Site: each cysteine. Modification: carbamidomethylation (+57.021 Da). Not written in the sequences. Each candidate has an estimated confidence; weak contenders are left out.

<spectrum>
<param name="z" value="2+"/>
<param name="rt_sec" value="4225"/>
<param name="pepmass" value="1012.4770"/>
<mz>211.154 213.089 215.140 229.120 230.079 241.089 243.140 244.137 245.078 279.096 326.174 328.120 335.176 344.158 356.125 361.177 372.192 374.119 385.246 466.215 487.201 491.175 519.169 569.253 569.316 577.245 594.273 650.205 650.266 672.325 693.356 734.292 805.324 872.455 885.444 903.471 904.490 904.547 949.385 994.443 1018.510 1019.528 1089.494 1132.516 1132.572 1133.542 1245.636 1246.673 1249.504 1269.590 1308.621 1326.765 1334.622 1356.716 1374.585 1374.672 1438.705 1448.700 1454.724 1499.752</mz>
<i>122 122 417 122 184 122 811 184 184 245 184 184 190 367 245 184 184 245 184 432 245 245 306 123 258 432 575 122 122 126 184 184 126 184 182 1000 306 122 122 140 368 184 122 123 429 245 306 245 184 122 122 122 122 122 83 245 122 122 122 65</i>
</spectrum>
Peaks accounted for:
y3: 335.176
y4: 466.215
y5: 594.273
y6: 693.356
y8: 903.471
y9: 1018.510
y11: 1245.636
y12: 1374.672
b4: 487.201
b5: 650.266
y5-17: 577.245
a2: 215.140
internal EED: 374.119
Leading candidate: LEEDYELNDPLVQMGMK (confident)
Formula: C87H138N20O31S2
Calculated monoisotopic mass: 2022.9278 Da
Precursor mass error: +5.7 ppm
Matched intensity: 35%
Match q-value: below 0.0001
Neutral mass: 2022.939 Da

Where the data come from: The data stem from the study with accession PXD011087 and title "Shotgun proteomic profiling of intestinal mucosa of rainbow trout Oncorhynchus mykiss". Taxon: Oncorhynchus mykiss. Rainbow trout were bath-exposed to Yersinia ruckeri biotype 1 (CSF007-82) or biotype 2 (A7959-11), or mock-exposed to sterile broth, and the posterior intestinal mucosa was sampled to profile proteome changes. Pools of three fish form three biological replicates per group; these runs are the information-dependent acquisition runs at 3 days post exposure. Posterior intestinal mucosa scraped, pooled from 3 fish, lysed in urea/thiourea/CHAPS buffer, FASP digestion with trypsin/Lys-C, iRT peptides spiked; microflow C18 LC on TripleTOF 5600+, information-dependent acquisition (Top-40) for library, SWATH for quantification. The sample: material: posterior intestinal mucosa; treatment: Yersinia ruckeri biotype 2 (A7959-11) bath exposure; time: 3 days post exposure; extract: FASP tryptic digest. Protease used: trypsin. For these measurements the instrument was TripleTOF 5600.